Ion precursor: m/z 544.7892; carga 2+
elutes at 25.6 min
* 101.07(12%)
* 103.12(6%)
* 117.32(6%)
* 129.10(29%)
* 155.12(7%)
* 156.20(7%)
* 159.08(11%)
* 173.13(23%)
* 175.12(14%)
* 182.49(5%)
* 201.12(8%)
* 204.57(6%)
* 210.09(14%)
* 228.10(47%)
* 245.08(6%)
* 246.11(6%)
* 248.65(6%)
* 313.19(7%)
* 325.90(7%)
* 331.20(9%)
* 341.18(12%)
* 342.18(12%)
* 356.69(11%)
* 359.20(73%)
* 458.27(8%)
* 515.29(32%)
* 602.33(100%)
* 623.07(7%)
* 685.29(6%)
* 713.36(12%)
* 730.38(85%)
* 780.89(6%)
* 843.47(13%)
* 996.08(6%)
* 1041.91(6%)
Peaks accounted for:
- y1, 175.12
- y3, 359.20
- y4, 458.27
- y5, 515.29
- y6, 602.33
- y8, 843.47
- b2, 159.08
- b3, 246.11
- y3-NH3, 342.18
- y7-H2O^2+, 356.69
- b3-H2O, 228.10
- b4-H2O, 341.18
- internal SL-CO, 173.13
- internal SL, 201.12
- imm(Q), 101.07
First choice: ASSLQSGVPSR
Chance of being right: 99%
Runners-up: nothing close
Modified residues: none
Molecular formula: C44H77N15O17
Calculated mass: 1087.5622 Da
Precursor error: +1.5 ppm
Share of listed intensity explained: 61%
Observed mass: 1087.564 Da
Order not shown by the fragments: A1-S2, L4-Q5, P9-S10

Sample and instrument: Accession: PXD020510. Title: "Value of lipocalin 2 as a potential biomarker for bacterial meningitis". Sample source (organism): Homo sapiens. Conditions of this sample: material: cerebrospinal fluid. Proteins were cut into peptides with trypsin. Instrument for these spectra: Q Exactive HF.